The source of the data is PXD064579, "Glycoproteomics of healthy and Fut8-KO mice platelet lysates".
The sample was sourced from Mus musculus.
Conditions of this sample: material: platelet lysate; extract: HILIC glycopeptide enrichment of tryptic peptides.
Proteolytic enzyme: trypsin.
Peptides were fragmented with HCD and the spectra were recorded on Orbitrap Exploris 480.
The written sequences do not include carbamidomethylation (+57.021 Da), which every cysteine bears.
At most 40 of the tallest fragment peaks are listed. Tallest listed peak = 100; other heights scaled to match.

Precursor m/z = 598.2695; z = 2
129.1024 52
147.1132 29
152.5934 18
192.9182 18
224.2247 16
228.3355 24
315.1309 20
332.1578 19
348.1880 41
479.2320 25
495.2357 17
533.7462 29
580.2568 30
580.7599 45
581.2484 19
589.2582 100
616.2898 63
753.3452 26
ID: EGQQHHMGGSK
Estimated confidence: 0.99
PTMs: none | Molecular formula: C47H74N18O17S | Theoretical neutral mass: 1194.5200 Da | Error: +3.7 ppm | Explained intensity: 70% | Cleavages seen: 7 of 10 | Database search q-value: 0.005 | Source protein: Fibrinogen gamma chain (Fgg, Q8VCM7) | Organism: Mus musculus | Peptide ends: one end was not made by the enzyme
Fragment annotation: p-18^2 (589.2582); y(6) (616.2898); y(1)-18 (129.1024); y(4) (348.1880); b(5) (580.2568); y(10)^2 (533.7462); y(1) (147.1132); y(7) (753.3452); y(5) (479.2320); b(3) (315.1309)